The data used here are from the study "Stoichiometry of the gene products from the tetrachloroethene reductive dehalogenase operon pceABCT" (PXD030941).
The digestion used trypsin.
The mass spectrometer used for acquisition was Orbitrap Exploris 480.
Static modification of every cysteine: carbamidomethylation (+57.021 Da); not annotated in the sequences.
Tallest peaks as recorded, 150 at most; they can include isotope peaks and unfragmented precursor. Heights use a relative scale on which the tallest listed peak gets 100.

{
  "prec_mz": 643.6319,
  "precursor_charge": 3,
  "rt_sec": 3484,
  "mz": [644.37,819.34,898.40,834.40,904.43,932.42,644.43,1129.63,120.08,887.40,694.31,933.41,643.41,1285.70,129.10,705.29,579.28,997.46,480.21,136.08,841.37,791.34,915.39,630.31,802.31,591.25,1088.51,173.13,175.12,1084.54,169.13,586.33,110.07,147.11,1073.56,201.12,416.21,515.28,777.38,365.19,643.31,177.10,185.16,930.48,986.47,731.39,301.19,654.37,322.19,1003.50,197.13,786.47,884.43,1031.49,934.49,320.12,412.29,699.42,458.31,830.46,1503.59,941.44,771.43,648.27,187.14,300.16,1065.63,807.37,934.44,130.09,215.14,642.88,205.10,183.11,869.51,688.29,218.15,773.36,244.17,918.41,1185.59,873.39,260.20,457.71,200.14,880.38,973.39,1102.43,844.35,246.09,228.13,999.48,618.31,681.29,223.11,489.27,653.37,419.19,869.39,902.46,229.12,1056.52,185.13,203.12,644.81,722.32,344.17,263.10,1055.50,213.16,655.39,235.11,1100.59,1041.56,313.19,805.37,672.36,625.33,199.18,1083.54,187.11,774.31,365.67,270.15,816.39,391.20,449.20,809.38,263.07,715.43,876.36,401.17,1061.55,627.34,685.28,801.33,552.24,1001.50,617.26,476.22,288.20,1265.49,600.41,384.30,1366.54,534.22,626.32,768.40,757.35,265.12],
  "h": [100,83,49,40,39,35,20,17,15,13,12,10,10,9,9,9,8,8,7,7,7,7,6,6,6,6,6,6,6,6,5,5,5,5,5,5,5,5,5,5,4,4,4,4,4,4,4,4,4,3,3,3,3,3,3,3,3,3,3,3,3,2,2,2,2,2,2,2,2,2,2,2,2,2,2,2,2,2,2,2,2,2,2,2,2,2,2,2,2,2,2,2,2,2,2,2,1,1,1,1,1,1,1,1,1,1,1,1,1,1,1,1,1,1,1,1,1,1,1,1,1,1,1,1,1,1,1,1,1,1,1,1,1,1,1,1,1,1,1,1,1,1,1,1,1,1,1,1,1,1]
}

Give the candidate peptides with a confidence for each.
GFRDDGGNLVGFDVDM[Oxidation]AK
Posterior probability: 99%

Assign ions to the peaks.
immonium F = 120.08, y1-H2O = 129.10, y1-NH3 = 130.09, y1 = 147.11, a2 = 177.10, LV-CO internal = 185.16, y2-H2O = 200.14, y2-NH3 = 201.12, b2 = 205.10, LV internal = 213.16, y2 = 218.15, NL internal = 228.13, FD-CO internal = 235.11, DM[Oxidation] internal = 263.07, FD internal = 263.10, y3-CH4SO = 301.19, GFD internal = 320.12, y3 = 365.19, b8-H2O^2+ = 401.17, y4-CH4SO = 416.21, VGFD internal = 419.19, b9-H2O^2+ = 457.71, b4 = 476.22, y4 = 480.21, y5-CH4SO = 515.28, y5 = 579.28, b5 = 591.25, y6-CH4SO = 630.31, b6 = 648.27, y6 = 694.31, b7 = 705.29, y7-CH4SO = 777.38, a8 = 791.34, b8-H2O = 801.33, b8-NH3 = 802.31, b8 = 819.34, y8-CH4SO = 834.40, y7 = 841.37, y8-H2O = 880.38, y8 = 898.40, a9 = 904.43, b9-NH3 = 915.39, b9 = 932.42, y9 = 997.46, a10 = 1003.50, b10 = 1031.49, b11 = 1088.51

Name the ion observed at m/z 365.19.
The peak at m/z 365.19 is y3: the last 3 residues (MAK), charge 1+.